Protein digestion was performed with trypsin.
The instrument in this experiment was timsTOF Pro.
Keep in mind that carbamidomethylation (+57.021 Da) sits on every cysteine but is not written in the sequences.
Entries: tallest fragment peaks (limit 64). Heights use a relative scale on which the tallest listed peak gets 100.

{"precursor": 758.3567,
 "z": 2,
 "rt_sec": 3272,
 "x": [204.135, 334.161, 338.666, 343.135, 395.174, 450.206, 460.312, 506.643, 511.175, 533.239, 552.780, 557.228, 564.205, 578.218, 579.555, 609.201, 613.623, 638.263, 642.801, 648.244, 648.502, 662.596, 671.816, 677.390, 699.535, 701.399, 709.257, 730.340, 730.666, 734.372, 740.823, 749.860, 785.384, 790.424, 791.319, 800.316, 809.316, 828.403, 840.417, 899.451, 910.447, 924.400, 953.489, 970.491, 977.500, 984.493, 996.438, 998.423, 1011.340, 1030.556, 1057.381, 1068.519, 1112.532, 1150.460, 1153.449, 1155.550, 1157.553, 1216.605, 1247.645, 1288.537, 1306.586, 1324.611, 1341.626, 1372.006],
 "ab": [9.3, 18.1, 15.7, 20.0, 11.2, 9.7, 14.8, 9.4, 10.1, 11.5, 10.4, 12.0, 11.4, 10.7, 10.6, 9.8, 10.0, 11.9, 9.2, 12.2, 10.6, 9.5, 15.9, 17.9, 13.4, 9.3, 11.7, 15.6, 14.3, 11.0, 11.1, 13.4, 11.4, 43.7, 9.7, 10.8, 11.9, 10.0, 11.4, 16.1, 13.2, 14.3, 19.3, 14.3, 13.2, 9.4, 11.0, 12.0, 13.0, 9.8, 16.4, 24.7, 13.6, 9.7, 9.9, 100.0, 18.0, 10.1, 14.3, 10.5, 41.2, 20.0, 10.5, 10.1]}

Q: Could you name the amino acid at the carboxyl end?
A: Lysine, written K.

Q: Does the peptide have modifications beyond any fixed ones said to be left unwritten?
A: None to report.

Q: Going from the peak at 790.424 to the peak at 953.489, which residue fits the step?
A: The separation is 163.065, consistent with tyrosine (Y) at residue mass 163.063.

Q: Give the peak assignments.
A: 460.312 [y4] | 790.424 [y7] | 953.489 [y8] | 1068.519 [y9] | 1155.550 [y10] | 1341.626 [y11] | 1324.611 [y11-NH3] | 343.135 [b3-H2O]

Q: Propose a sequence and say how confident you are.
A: SSWSDYNTDLISK 0.99

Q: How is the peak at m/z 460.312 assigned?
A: The identity of the m/z 460.312 peak is y4: the last 4 residues (LISK), charge 1+.

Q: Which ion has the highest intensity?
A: What appears at m/z 1155.550 is y10, namely the last 10 residues (SDYNTDLISK), charge 1+.

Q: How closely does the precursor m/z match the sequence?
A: The error is +6.6 ppm relative to the theoretical m/z of 758.3517.